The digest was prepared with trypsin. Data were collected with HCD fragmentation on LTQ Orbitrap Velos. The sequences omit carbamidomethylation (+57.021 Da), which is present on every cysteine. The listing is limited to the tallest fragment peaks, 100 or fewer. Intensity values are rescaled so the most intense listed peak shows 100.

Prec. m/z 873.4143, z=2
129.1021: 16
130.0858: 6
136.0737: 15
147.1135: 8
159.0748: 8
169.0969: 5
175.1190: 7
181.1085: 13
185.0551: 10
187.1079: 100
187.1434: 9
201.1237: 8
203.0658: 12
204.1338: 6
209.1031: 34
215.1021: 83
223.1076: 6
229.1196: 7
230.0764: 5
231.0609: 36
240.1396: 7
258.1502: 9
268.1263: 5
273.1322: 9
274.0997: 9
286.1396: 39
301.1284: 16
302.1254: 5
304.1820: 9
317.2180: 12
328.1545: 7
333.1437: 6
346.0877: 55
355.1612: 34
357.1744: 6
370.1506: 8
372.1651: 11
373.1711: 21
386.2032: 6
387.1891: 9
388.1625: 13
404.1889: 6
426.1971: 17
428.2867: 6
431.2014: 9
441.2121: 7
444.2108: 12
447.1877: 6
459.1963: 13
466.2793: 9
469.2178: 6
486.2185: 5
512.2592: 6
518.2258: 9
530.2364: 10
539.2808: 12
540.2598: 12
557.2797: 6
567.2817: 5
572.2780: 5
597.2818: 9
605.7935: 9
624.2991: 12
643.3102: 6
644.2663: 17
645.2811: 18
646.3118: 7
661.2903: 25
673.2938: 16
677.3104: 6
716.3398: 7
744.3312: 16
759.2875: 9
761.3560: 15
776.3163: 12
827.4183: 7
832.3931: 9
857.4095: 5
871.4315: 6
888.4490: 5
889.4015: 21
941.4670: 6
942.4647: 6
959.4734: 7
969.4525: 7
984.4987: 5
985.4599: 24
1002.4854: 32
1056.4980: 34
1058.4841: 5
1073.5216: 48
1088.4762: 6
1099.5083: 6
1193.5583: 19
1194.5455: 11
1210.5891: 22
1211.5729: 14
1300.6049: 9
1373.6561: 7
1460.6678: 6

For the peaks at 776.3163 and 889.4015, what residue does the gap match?
They sit 113.0852 apart, and that matches leucine or isoleucine (L/I) (residue mass 113.0841).

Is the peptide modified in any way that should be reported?
No modification to report.

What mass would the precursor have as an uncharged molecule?
Applying (m/z − 1.00728) × 2 yields 1744.814 Da.

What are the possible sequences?
DVASYHALLDREENN - 90%

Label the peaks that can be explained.
136.0737 -> Y immonium, 159.0748 -> int(AS), 181.1085 -> int(HA-CO), 187.1079 -> a2, 201.1237 -> int(LD-CO), 209.1031 -> int(HA), 215.1021 -> b2, 229.1196 -> int(LD), 230.0764 -> y2-NH3, 268.1263 -> b3-H2O, 273.1322 -> int(YH-CO), 286.1396 -> b3, 301.1284 -> int(YH), 355.1612 -> b4-H2O, 370.1506 -> int(SYH-H2O), 372.1651 -> int(YHA), 373.1711 -> b4, 388.1625 -> int(SYH), 459.1963 -> int(ASYH), 518.2258 -> b5-H2O, 597.2818 -> y10-NH3++, 605.7935 -> y10++, 644.2663 -> y5-NH3, 661.2903 -> y5, 673.2938 -> b6, 716.3398 -> a7, 744.3312 -> b7, 759.2875 -> y6-NH3, 776.3163 -> y6, 857.4095 -> b8, 889.4015 -> y7, 985.4599 -> y8-NH3, 1002.4854 -> y8, 1056.4980 -> y9-NH3, 1073.5216 -> y9, 1193.5583 -> y10-NH3, 1210.5891 -> y10, 1373.6561 -> y11, 1460.6678 -> y12

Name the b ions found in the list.
b2, b3, b4, b6, b7 and b8.

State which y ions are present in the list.
y5, y6, y7, y8, y9, y10, y11 and y12.

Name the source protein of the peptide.
Phakinin (Bfsp2, Q6NVD9), residues 402 to 416 (other genes whose proteins hold it: 1).